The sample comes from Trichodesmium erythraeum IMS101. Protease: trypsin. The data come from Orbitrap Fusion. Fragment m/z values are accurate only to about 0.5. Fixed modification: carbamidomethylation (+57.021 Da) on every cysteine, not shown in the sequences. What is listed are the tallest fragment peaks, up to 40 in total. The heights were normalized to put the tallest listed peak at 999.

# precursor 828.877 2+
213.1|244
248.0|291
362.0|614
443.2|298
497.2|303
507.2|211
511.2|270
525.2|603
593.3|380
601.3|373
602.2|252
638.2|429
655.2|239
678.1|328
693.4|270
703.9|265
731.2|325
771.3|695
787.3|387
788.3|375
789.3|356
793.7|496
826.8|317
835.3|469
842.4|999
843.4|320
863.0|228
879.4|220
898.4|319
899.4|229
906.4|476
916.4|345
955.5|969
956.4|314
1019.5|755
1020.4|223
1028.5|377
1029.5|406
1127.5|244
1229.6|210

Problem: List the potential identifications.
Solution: CSNYIIAGGVDNAM[Oxidation]R (confidence 0.99)

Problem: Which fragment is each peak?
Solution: y4+ = 507.2; y8+ = 835.3; y9+ = 906.4; y10+ = 1019.5; b2+ = 248.0; b3+ = 362.0; b4+ = 525.2; b5+ = 638.2; b8+ = 879.4; y10+ 13C = 1020.4

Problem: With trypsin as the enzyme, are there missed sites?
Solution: No, none.

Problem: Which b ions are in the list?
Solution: b2, b3, b4, b5 and b8.

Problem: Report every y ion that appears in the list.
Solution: y4, y8, y9 and y10.

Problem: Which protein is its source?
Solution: Chromosome segregation ATPase-like protein (Tery_1496, Q115P1), residues 649 to 663.